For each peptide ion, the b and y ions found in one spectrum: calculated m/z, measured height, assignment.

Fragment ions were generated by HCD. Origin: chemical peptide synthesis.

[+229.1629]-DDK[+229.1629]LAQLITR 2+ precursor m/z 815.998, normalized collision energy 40
565.335 100 (b6²⁺)
175.119 57 (y1)
460.224 44 (b2)
621.877 39 (b7²⁺)
586.390 37 (y8²⁺)
501.305 34 (b5²⁺)
643.903 23 (y9²⁺)
345.197 21 (b1)
1129.662 15 (b6)
1171.772 13 (y8)
276.167 12 (y2)
701.430 12 (y6)
817.482 11 (b3)
389.251 10 (y3)
678.419 10 (b8²⁺)
502.335 9 (y4)
1001.603 8 (b5)
630.393 7 (y5)
814.515 7 (y7)
930.566 7 (b4)
1286.799 7 (y9)
1456.878 6 (b9)
728.942 5 (b9²⁺)
1242.746 5 (b7)

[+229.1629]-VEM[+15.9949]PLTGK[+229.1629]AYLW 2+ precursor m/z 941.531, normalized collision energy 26
909.540 100 (y5)
839.486 7 (b11²⁺)
782.944 4 (b10²⁺)
329.239 2 (b1)
458.281 2 (b2)
605.317 2 (b3)
1277.745 2 (y9)
701.412 1 (b9²⁺)
966.561 1 (y6)

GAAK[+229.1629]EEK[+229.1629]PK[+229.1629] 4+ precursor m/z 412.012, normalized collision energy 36
473.328 100 (y2)
544.839 82 (y5²⁺)
415.797 61 (y3²⁺)
482.648 55 (y6³⁺)
506.327 55 (y7³⁺)
376.276 51 (y1)
129.066 49 (b2)
480.318 44 (y4²⁺)
237.168 25 (y2²⁺)
200.103 14 (b3)
557.361 10 (b4)
586.856 4 (b7²⁺)
279.184 2 (b4²⁺)
686.403 2 (b5)
815.446 2 (b6)

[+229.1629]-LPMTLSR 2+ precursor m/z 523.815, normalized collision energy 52
343.254 100 (b1)
175.119 65 (y1)
571.348 21 (b3)
440.307 14 (b2)
262.151 13 (y2)
704.376 13 (y6)
476.283 7 (y4)
672.395 6 (b4)
375.235 5 (y3)
607.323 5 (y5)

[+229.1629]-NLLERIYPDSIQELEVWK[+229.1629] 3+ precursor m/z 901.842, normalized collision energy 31
672.380 100 (b9²⁺)
562.355 67 (y2)
1022.052 58 (b15²⁺)
900.988 50 (b13²⁺)
376.276 46 (y1)
661.423 42 (y3)
957.530 42 (b14²⁺)
1071.586 38 (b16²⁺)
790.466 33 (y4)
836.467 33 (b12²⁺)
903.550 25 (y5)
1360.767 25 (y9)
772.438 21 (b11²⁺)
1032.593 17 (y6)
715.896 12 (b10²⁺)
1131.672 12 (b7)
566.340 8 (b7²⁺)
1003.051 8 (y14²⁺)
1160.651 8 (y7)
1164.625 8 (b17²⁺)
1180.657 8 (y17²⁺)
344.213 4 (b1)
428.266 4 (b5²⁺)
699.424 4 (b4)
786.927 4 (y11²⁺)
1343.752 4 (b9)
1543.868 4 (b11)

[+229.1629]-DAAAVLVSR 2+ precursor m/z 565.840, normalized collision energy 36
657.377 100 (b5)
770.461 73 (b6)
558.308 63 (b4)
786.483 53 (y8)
175.119 47 (y1)
345.197 35 (b1)
869.529 18 (b7)
487.271 17 (b3)
715.446 16 (y7)
416.234 14 (b2)
644.409 13 (y6)
956.561 10 (b8)
262.151 8 (y2)
474.303 6 (y4)
573.372 6 (y5)
361.219 5 (y3)

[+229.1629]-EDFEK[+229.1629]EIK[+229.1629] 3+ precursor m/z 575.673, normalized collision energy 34
626.389 100 (y6²⁺)
474.240 70 (b2)
488.334 49 (y4²⁺)
618.829 41 (b6²⁺)
376.276 32 (y1)
683.903 28 (y7²⁺)
489.360 25 (y2)
675.371 21 (b7²⁺)
359.213 20 (b1)
554.308 16 (b5²⁺)
750.351 12 (b4)
552.855 11 (y5²⁺)
621.308 6 (b3)

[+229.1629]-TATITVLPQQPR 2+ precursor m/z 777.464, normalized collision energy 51
503.303 100 (b3)
331.218 67 (b1)
402.255 61 (b2)
616.387 43 (b4)
717.434 41 (b5)
272.172 39 (y2)
175.119 38 (y1)
625.342 14 (y5)
400.230 6 (y3)
816.503 6 (b6)
738.426 3 (y6)
528.289 2 (y4)
837.494 2 (y7)
938.542 2 (y8)

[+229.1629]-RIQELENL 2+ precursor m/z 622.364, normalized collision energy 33
556.817 100 (b7²⁺)
499.795 96 (b6²⁺)
378.732 32 (b4²⁺)
246.145 22 (y2)
435.274 22 (b5²⁺)
998.583 21 (b6)
756.457 14 (b4)
869.541 10 (b5)
132.102 9 (y1)
386.271 9 (b1)
1112.626 7 (b7)
627.414 6 (b3)
375.187 5 (y3)
499.355 3 (b2)
488.271 2 (y4)

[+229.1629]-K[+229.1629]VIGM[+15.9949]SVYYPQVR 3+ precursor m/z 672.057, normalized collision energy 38
175.119 100 (y1)
294.218 63 (b1²⁺)
343.752 63 (b2²⁺)
499.299 45 (y4)
400.294 43 (b3²⁺)
428.805 42 (b4²⁺)
825.425 34 (y6)
587.428 23 (b1)
924.494 21 (y7)
662.362 19 (y5)
595.373 17 (b7²⁺)
1011.526 17 (y8)
545.838 16 (b6²⁺)
676.904 14 (b8²⁺)
502.322 13 (b5²⁺)
402.246 9 (y3)
1158.561 9 (y9)
686.497 7 (b2)
274.187 6 (y2)
920.526 6 (b12²⁺)
799.581 4 (b3)
250.153 3 (y4²⁺)
856.602 3 (b4)
758.436 2 (b9²⁺)